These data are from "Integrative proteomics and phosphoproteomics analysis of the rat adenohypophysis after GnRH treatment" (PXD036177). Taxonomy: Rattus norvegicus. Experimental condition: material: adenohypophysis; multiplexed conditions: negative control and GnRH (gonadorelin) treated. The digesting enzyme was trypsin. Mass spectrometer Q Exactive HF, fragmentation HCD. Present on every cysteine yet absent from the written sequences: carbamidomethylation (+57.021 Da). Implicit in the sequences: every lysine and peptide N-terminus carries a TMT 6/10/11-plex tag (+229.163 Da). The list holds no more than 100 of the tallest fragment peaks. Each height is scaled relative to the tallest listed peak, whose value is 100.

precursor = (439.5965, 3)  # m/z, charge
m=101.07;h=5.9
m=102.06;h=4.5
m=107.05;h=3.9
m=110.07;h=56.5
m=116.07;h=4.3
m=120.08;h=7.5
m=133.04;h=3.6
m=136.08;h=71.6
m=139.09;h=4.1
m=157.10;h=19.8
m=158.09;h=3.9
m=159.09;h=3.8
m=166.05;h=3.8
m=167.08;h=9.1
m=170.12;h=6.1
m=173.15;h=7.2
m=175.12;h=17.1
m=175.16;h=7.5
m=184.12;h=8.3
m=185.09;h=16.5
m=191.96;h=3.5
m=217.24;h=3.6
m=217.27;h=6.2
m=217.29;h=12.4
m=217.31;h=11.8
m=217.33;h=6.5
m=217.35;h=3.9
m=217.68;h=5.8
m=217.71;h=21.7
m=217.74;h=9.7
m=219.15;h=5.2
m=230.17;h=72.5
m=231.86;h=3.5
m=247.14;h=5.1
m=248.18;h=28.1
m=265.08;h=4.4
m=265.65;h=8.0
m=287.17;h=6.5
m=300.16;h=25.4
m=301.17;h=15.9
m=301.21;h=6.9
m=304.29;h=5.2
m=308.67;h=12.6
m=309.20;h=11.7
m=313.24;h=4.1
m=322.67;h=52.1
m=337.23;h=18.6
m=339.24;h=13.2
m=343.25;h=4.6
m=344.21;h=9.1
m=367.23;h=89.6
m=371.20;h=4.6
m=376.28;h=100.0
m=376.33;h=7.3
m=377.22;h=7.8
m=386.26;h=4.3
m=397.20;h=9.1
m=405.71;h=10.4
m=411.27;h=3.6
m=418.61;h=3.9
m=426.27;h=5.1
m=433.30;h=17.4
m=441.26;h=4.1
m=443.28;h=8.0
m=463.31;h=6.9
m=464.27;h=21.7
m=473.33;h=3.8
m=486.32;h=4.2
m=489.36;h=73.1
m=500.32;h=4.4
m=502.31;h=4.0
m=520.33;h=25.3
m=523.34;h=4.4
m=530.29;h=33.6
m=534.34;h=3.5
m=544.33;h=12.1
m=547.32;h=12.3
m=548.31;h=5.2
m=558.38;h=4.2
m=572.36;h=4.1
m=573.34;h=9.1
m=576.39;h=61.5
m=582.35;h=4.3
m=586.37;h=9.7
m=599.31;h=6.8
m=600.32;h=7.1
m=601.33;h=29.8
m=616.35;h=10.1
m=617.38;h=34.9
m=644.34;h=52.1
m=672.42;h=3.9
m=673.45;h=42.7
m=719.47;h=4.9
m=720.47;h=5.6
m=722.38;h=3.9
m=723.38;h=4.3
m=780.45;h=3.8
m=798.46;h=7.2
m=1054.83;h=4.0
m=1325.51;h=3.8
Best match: HYNPSLK
Confidence in the match: 0.99
Other contenders: none found
Modified residues: only the fixed ones | Molecular formula: C55[13C]8H99N13[15N]2O15 | Calculated monoisotopic mass: 1315.7654 Da | Precursor mass error: +1.7 ppm | Intensity explained: 57% | From protein: Ig-like domain-containing protein (ENSRNOG00000066926, A0A8I5ZLU0) | Residues: 105-111 | Species: Rattus norvegicus | Measured neutral mass: 1315.768 Da | Order not fixed by the main ion series: none
Fragment assignments: 110.07 Imm-H, 136.08 Imm-Y, 157.10 int PS-28, 167.08 int PS-18, 184.12 b1^2+, 185.09 int PS, 230.17 cleaved tag, 265.65 b2^2+, 322.67 b3^2+, 337.23 y4^2+, 339.24 a1, 367.23 b1, 371.20 b4^2+, 376.28 y1, 405.71 b5-18^2+, 489.36 y2, 530.29 b2, 558.38 y3-18, 576.39 y3, 616.35 a3, 644.34 b3, 673.45 y4, 723.38 b4-18